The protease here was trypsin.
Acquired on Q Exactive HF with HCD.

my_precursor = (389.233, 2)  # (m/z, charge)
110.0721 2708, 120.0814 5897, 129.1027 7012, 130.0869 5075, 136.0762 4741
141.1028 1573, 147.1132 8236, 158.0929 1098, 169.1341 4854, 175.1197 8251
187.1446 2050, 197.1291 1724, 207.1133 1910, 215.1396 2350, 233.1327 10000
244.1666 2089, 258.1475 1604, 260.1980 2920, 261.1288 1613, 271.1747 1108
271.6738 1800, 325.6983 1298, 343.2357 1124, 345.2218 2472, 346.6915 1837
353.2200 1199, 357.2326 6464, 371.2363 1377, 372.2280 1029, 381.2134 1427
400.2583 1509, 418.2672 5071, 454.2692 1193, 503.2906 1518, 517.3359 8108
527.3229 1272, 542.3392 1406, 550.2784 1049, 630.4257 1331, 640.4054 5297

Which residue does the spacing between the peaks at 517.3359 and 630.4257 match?
That is a gap of 113.0898, so it matches leucine or isoleucine (L/I) (residue mass 113.0841).

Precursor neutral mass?
Subtract 1.00728 from the m/z and multiply the result by 2: 776.451 Da.

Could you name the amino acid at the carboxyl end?
Lysine [K].

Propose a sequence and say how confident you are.
M(+15.99)IVGTLK
Certainty: 99%
Not ruled out: none

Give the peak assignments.
129.1027 -> y(1)-H2O | 130.0869 -> y(1)-NH3 | 147.1132 -> y(1) | 197.1291 -> b(2)-CH4SO | 233.1327 -> a(2) | 258.1475 -> int(VGT) | 260.1980 -> y(2) | 261.1288 -> b(2) | 343.2357 -> y(3)-H2O | 353.2200 -> b(4)-CH4SO | 357.2326 -> p-CH4SO++ | 400.2583 -> y(4)-H2O | 418.2672 -> y(4) | 454.2692 -> b(5)-CH4SO | 517.3359 -> y(5) | 630.4257 -> y(6)